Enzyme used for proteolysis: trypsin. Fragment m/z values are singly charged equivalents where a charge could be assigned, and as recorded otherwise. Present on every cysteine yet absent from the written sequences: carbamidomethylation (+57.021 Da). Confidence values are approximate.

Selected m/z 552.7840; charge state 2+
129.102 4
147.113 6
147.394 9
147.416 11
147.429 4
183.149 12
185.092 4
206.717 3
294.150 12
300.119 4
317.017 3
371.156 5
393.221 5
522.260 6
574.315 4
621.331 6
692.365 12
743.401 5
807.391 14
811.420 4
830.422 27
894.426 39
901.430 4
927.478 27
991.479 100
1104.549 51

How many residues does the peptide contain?
Residue count: 10.

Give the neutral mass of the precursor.
Using (m/z − 1.00728) × 2, the mass is 1103.553 Da.

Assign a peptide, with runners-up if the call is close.
LPSDAVEVM(ox)K (almost certain, 99%)

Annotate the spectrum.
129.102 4 y1-H2O+
147.113 6 y1+
147.394 9 none
147.416 11 none
147.429 4 none
183.149 12 a2+
185.092 4 int. PS
206.717 3 none
294.150 12 y2+
300.119 4 int. PSD
317.017 3 none
371.156 5 int. PSDA
393.221 5 y3+
522.260 6 y4+
574.315 4 none
621.331 6 y5+
692.365 12 y6+
743.401 5 none
807.391 14 y7+
811.420 4 b8+
830.422 27 y8-CH4SO+
894.426 39 y8+
901.430 4 none
927.478 27 y9-CH4SO+
991.479 100 y9+
1104.549 51 none

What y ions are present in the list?
y1, y2, y3, y4, y5, y6, y7, y8 and y9.

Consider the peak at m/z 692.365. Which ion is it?
m/z 692.365 is assigned as y6+, that is, the last 6 residues (AVEVMK), charge 1+.

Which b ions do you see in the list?
b8.

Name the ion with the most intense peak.
Identity of m/z 991.479: y9+ - the last 9 residues (PSDAVEVMK), charge 1+.